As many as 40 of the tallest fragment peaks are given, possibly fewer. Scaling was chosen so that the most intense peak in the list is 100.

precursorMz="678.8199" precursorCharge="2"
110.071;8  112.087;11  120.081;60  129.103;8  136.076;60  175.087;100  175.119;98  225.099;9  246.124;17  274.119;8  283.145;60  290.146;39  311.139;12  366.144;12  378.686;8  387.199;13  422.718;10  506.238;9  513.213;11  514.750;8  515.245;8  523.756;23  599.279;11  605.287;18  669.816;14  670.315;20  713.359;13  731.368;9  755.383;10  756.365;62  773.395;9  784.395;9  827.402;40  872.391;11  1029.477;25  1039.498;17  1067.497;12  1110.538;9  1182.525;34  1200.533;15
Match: FYW(ox)APTREDR
Confidence: probable
Calculated monoisotopic mass: 1355.6258 Da | Mass error: -0.4 ppm | Intensity explained: 78% | Cleavages seen: 6 of 9 | Measured neutral mass: 1355.625 Da | Stretches of unproven order: P5-E8
Peak annotations: 112.09 = imm(R-NH3); 120.08 = imm(F); 136.08 = imm(Y); 175.12 = y1; 246.12 = internal W(ox)A-CO; 274.12 = internal W(ox)A; 283.15 = a2; 290.15 = y2; 311.14 = b2; 366.14 = internal YW(ox); 378.69 = y6-NH3^2+; 387.20 = y6^2+; 422.72 = y7^2+; 513.21 = b3; 514.75 = y8-H2O^2+; 515.25 = y8-NH3^2+; 523.76 = y8^2+; 599.28 = internal PTRED; 605.29 = y9^2+; 669.82 = precursor-H2O^2+; 670.32 = precursor-H2O^2+ isotope; 755.38 = y6-H2O; 756.37 = y6-NH3; 773.40 = y6; 827.40 = y7-NH3; 1029.48 = y8-NH3; 1039.50 = a8; 1067.50 = b8; 1182.53 = b9

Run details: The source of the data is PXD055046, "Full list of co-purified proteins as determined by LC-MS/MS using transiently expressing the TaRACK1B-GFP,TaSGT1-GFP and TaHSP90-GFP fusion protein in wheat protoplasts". Organism: Triticum aestivum. enzyme=trypsin. Ion dissociation was performed by HCD.